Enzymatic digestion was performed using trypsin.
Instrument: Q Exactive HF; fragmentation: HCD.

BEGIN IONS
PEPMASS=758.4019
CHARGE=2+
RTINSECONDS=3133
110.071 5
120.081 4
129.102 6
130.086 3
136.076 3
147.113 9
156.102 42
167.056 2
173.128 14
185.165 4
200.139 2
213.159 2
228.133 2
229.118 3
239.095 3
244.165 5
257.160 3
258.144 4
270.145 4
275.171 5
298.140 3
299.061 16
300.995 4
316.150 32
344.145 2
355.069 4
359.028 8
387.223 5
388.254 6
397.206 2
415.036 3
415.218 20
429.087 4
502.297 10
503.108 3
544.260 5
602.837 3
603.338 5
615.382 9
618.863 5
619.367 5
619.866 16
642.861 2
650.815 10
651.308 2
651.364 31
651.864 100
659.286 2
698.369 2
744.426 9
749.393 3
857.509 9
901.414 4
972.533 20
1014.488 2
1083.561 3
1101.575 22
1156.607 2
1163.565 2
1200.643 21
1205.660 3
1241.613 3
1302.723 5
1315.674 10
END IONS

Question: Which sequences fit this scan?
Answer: K[+72.0211]DVEDLELNLQK - 0.90

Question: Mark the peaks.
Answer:
y1: 147.113
y2: 275.171
y3: 388.254
y4: 502.297
y5: 615.382
y6: 744.426
y7: 857.509
y8: 972.533
y9: 1101.575
y10: 1200.643
y11: 1315.674
b2: 316.150
b3: 415.218
b4: 544.260
b5: 659.286
b7: 901.414
b8: 1014.488
b10: 1241.613
y1-H2O: 129.102
y1-NH3: 130.086
y2-H2O: 257.160
y2-NH3: 258.144
y9-H2O: 1083.561
b2-H2O: 298.140
b3-H2O: 397.206
a1: 173.128
a3: 387.223
precursor-H2O²⁺: 749.393
internal LN-CO: 200.139
internal LN: 228.133
internal VE: 229.118
internal DVE: 344.145

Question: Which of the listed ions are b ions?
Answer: b2, b3, b4, b5, b7, b8 and b10.